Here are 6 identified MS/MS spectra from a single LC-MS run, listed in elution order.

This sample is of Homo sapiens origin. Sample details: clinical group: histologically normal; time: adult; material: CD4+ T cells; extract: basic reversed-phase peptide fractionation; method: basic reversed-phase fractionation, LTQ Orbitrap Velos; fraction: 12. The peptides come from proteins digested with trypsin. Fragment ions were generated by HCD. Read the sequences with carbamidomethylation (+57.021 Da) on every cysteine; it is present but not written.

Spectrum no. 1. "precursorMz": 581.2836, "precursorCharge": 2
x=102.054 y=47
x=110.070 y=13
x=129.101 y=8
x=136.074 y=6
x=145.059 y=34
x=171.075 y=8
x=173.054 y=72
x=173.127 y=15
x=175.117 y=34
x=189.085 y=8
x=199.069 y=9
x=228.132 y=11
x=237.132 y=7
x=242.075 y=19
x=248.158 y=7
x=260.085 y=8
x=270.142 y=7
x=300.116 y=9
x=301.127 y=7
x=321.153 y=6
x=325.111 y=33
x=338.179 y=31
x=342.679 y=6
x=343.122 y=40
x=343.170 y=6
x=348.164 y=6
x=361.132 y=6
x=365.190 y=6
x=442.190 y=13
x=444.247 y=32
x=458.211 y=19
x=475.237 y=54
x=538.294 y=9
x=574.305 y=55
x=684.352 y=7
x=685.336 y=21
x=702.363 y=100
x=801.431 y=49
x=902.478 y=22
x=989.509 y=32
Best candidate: [+43.0058]-ESTVQVHYR
Assignment confidence: confident, 99%
Monoisotopic mass: 1160.5574 Da
Intensity explained: 83%
Species: Homo sapiens
Observed mass: 1160.553 Da
Assigned peaks: y1 = 175.117, y2 = 338.179, y3 = 475.237, y4 = 574.305, y5 = 702.363, y6 = 801.431, y7 = 902.478, y8 = 989.509, b1 = 173.054, b2 = 260.085, b3 = 361.132, y2-NH3 = 321.153, y3-NH3 = 458.211, y5-NH3 = 685.336, y5-NH3++ = 343.170, b2-H2O = 242.075, b3-H2O = 343.122, b4-H2O = 442.190, a1 = 145.059, int ST-H2O = 171.075, int ST = 189.085, int VQ = 228.132, int VH = 237.132, int HY = 301.127, int QVH = 365.190, imm E = 102.054, imm H = 110.070, imm Y = 136.074

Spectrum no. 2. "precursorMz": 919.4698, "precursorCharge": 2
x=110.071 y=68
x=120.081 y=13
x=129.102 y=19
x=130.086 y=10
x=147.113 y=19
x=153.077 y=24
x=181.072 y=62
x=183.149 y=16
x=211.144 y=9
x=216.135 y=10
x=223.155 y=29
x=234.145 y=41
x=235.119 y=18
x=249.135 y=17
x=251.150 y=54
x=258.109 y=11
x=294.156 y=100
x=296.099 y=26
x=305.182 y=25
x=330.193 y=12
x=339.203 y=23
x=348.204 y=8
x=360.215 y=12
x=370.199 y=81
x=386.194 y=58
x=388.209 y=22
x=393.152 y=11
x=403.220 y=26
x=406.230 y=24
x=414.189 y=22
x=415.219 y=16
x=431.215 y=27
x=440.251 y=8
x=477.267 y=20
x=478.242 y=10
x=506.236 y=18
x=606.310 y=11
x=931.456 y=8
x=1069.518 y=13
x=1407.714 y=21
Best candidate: [+43.0058]-HLHPIQTSFQEATASK
Assignment confidence: confident, 99%
Monoisotopic mass: 1836.9119 Da
Intensity explained: 69%
Species: Homo sapiens
Observed mass: 1836.925 Da
Assigned peaks: y1 = 147.113, y2 = 234.145, y3 = 305.182, y4 = 406.230, y5 = 477.267, y6 = 606.310, y10 = 1069.518, y13 = 1407.714, b1 = 181.072, b2 = 294.156, b3 = 431.215, y1-H2O = 129.102, y1-NH3 = 130.086, y2-H2O = 216.135, a1 = 153.077, a3 = 403.220, int PI-CO = 183.149, int PI = 211.144, int LH-CO = 223.155, int HP = 235.119, int LH = 251.150, int QE = 258.109, int PIQ = 339.203, int LHP = 348.204, int PIQT = 440.251, imm H = 110.071, imm F = 120.081

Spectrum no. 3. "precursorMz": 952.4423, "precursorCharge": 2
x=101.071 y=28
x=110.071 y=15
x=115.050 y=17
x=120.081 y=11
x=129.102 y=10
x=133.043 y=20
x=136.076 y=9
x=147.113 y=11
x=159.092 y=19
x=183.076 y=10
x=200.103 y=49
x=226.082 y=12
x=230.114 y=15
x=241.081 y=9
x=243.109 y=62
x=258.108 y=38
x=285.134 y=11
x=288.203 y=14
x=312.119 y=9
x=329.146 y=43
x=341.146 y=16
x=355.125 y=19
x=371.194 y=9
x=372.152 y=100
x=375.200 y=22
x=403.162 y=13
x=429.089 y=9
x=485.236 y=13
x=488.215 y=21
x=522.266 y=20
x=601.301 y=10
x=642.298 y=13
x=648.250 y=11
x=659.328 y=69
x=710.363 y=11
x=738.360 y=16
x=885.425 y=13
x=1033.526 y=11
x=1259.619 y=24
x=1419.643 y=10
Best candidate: [+43.0058]-AQELCPENFIHFNNK
Assignment confidence: confident, 99%
Monoisotopic mass: 1902.8683 Da
Intensity explained: 75%
Species: Homo sapiens
Observed mass: 1902.870 Da
Assigned peaks: y1 = 147.113, y3 = 375.200, y4 = 522.266, y5 = 659.328, y8 = 1033.526, y10 = 1259.619, y11 = 1419.643, b1 = 115.050, b2 = 243.109, b3 = 372.152, b4 = 485.236, y1-H2O = 129.102, y5-NH3 = 642.298, b2-NH3 = 226.082, b3-NH3 = 355.125, int QE-CO = 230.114, int QE = 258.108, int HF = 285.134, int PEN = 341.146, int QEL = 371.194, int ELC = 403.162, int PENF = 488.215, int PENFI = 601.301, int PENFIH = 738.360, imm Q = 101.071, imm H = 110.071, imm F = 120.081, imm C(cam) = 133.043

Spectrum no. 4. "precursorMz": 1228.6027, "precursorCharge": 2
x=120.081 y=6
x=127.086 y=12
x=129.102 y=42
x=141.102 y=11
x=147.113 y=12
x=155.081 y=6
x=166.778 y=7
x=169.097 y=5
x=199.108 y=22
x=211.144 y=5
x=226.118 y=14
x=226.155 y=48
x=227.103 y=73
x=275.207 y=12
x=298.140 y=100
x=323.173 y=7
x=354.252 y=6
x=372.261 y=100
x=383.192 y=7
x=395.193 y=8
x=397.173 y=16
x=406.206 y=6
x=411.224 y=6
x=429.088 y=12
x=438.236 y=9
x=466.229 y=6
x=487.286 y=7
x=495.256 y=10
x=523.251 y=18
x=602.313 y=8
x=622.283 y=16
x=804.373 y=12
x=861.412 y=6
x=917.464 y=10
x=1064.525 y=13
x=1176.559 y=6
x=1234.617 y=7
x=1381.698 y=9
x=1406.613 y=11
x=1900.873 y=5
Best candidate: [+43.0058]-IPEAPAGPPSDFGLFLSDDDPKK
Assignment confidence: confident, 99%
Monoisotopic mass: 2455.1907 Da
Intensity explained: 85%
Species: Homo sapiens
Observed mass: 2455.191 Da
Assigned peaks: y1 = 147.113, y2 = 275.207, y3 = 372.261, y4 = 487.286, y5 = 602.313, y7 = 804.373, y8 = 917.464, y9 = 1064.525, y12 = 1381.698, b3 = 383.192, y3-H2O = 354.252, a1 = 129.102, a2 = 226.155, int GP-CO = 127.086, int AP-CO = 141.102, int GP = 155.081, int AP = 169.097, int PE-CO = 199.108, int PAG = 226.118, int PE = 227.103, int PEA = 298.140, int PAGP = 323.173, int PEAP = 395.193, int PPSD = 397.173, int PEAPA = 466.229, int PEAPAG = 523.251, imm F = 120.081

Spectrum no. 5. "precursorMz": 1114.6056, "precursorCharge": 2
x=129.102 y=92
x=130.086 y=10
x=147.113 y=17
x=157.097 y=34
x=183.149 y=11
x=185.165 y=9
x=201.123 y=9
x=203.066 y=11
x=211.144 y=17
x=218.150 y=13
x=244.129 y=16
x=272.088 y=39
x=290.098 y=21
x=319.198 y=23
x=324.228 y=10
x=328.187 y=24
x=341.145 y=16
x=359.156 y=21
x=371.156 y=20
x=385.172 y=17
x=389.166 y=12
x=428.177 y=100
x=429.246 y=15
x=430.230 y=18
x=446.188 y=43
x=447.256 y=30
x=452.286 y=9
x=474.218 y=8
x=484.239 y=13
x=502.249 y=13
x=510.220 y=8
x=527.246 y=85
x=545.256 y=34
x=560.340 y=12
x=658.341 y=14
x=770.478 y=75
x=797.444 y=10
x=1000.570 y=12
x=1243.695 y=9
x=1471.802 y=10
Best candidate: [+43.0058]-ISDSVLVDIKDTEPLIQTAK
Assignment confidence: confident, 99%
Monoisotopic mass: 2227.1947 Da
Intensity explained: 90%
Species: Homo sapiens
Observed mass: 2227.197 Da
Assigned peaks: y1 = 147.113, y2 = 218.150, y3 = 319.198, y4 = 447.256, y5 = 560.340, y7 = 770.478, y9 = 1000.570, y11 = 1243.695, y13 = 1471.802, b1 = 157.097, b2 = 244.129, b3 = 359.156, b4 = 446.188, b5 = 545.256, b6 = 658.341, y1-NH3 = 130.086, y2-NH3 = 201.123, y4-H2O = 429.246, y4-NH3 = 430.230, b3-H2O = 341.145, b4-H2O = 428.177, b5-H2O = 527.246, a1 = 129.102, int PL-CO = 183.149, int SD = 203.066, int PL = 211.144, int SDS-H2O = 272.088, int SDS = 290.098, int PLI = 324.228, int LVD = 328.187, int SDSV = 389.166, int PLIQ = 452.286, int KDTE = 474.218

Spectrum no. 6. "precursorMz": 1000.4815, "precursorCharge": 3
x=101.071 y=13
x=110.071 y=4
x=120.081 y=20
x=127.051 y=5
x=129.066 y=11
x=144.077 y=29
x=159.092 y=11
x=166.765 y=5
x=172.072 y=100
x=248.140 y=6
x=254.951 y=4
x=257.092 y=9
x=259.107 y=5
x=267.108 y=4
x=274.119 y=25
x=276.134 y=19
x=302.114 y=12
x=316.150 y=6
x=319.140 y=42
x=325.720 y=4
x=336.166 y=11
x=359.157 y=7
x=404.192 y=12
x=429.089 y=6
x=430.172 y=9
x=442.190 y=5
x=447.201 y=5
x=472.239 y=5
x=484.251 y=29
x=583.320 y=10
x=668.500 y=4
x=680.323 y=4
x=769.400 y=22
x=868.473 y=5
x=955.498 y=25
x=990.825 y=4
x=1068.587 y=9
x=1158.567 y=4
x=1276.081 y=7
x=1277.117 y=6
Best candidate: [+43.0058]-QFQPTQDNVEREETWLSVWVHEAK
Assignment confidence: fairly confident, 90%
Monoisotopic mass: 2998.4209 Da
Intensity explained: 74%
Species: Homo sapiens
Observed mass: 2998.423 Da
Assigned peaks: y4 = 484.251, y5 = 583.320, y6 = 769.400, y7 = 868.473, y8 = 955.498, y9 = 1068.587, y21++ = 1277.117, b1 = 172.072, b2 = 319.140, b3 = 447.201, b2-NH3 = 302.114, b3-NH3 = 430.172, a1 = 144.077, int FQ-CO = 248.140, int HE = 267.108, int FQ = 276.134, int PTQD = 442.190, imm Q = 101.071, imm H = 110.071, imm F = 120.081, imm W = 159.092